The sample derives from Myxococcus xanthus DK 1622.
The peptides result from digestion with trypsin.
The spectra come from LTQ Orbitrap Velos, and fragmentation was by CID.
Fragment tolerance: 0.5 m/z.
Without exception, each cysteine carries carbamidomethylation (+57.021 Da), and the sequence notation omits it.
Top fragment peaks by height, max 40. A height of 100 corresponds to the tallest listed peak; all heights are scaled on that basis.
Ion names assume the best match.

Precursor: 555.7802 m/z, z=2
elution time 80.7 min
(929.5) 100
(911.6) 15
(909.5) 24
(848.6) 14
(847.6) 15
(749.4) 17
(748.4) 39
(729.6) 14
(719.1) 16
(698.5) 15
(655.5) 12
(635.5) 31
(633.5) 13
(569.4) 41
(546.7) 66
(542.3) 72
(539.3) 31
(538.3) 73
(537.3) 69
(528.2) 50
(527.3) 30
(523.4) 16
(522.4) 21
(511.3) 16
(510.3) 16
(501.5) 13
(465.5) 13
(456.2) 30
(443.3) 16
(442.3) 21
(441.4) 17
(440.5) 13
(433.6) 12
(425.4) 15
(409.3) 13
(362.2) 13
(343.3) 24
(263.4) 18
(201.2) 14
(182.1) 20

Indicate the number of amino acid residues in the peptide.
It has 10 residues.

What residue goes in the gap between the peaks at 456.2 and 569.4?
The gap comes to 113.2. The residue that fits is leucine or isoleucine (L/I), residue mass 113.1.

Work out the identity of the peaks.
y1+ 182.1, b4+ 343.3, b5+ 456.2, y4+ 542.3, p-H2O++ 546.7, b6+ 569.4, b9-H2O+ 911.6, b9+ 929.5

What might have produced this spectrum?
VGGELLCTVY
Chance of being right: 99%